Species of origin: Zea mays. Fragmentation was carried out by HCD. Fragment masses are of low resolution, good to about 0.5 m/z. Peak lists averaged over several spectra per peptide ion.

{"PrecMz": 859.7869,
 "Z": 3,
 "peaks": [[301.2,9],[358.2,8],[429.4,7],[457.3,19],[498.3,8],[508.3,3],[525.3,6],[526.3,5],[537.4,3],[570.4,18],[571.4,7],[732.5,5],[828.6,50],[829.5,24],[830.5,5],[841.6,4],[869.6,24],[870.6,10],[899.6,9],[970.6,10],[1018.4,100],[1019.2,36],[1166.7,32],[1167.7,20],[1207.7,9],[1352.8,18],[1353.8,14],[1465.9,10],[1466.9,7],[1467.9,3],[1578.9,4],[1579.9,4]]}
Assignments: 537.4 = y4 | 828.6 = y7 +PPP | 899.6 = y8 +A | 970.6 = y9 +A | 1166.7 = y11 +PV | 1352.8 = y13 +GE | 1465.9 = y14 +I | 1578.9 = y15 +I | 1018.4 = y19^2 | 301.2 = b3 +GDQ | 525.3 = b5-18 | 1207.7 = b11-18 | 829.5 = y7 iso1 | 1167.7 = y11 iso1 | 1353.8 = y13 iso1 | 1466.9 = y14 iso1 | 1579.9 = y15 iso1
Proposed sequence: GDQELPPYVIIGEPVAAPPPPQHR (0.90)
Mods: none
Formula: C118H181N31O34
Share of listed intensity explained: 67%
Bonds covered: 10 of 23